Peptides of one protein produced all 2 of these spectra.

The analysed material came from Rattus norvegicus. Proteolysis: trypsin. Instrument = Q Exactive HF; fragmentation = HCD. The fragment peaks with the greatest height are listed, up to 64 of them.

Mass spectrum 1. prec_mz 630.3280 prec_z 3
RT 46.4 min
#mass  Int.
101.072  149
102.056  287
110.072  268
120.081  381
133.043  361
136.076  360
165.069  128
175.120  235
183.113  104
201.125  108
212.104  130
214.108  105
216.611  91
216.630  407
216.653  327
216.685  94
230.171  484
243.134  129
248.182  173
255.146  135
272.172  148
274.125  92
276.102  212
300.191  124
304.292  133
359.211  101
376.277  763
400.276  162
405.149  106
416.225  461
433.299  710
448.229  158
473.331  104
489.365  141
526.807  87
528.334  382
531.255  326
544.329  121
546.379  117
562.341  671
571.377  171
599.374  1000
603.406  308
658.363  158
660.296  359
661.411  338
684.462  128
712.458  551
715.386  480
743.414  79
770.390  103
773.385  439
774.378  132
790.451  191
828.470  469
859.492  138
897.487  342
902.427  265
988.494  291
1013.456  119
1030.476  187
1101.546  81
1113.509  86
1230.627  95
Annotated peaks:
y1: 175.120
y2: 272.172
y3: 359.211
y4: 416.225
y5: 531.255
y6: 660.296
y7: 773.385
y8: 902.427
y9: 1030.476
b2: 400.276
b3: 528.334
b4: 599.374
b5: 712.458
b6: 859.492
y2-17: 255.146
y9-17: 1013.456
a4: 571.377
a5: 684.462
imm Q: 101.072
imm E: 102.056
intact tag: 230.171
Best match: (+229.16)-GIQALM(+15.99)QELEDGSPR
Match probability: 0.99
Alternatives: none close

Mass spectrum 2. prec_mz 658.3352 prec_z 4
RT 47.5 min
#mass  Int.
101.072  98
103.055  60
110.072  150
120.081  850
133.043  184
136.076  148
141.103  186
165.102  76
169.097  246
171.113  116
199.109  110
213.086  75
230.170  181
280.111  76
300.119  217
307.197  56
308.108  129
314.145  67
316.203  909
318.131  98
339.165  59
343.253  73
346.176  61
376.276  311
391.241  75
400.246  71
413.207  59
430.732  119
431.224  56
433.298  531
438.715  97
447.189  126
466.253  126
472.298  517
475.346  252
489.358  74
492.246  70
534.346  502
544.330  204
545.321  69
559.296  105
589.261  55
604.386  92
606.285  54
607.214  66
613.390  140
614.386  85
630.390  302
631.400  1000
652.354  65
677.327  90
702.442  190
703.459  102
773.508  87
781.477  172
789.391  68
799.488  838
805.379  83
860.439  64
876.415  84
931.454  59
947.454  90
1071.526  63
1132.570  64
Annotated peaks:
y1: 376.276
y2: 433.298
y3: 534.346
y4: 631.400
y4^2: 316.203
y5: 702.442
y6: 799.488
y6^2: 400.246
b4: 492.246
b5: 606.285
b6: 677.327
b7: 805.379
b8: 876.415
b9: 947.454
y4-18: 613.390
y4-18^2: 307.197
y6-18: 781.477
y6-18^2: 391.241
b3-18: 346.176
b5-17: 589.261
PA-28 internal: 141.103
PA internal: 169.097
PT-28 internal: 171.113
PT internal: 199.109
FC(+57.02)-28 internal: 280.111
SET-18 internal: 300.119
FC(+57.02) internal: 308.108
QNA internal: 314.145
SET internal: 318.131
imm Q: 101.072
imm F: 120.081
imm C(cam): 133.043
imm Y: 136.076
intact tag: 230.170
Best match: YSIQNAQAAFC(+57.02)FSETIPAPTGK(+229.16)
Match probability: 0.99
Alternatives: none close

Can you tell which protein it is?
Somatotropin (Gh1, P01244).

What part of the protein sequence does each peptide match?
YSIQNAQAAFCFSETIPAPTGK (68-89), GIQALMQELEDGSPR (144-158).

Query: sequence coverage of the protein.
In residues: 37 of 216, or 17%.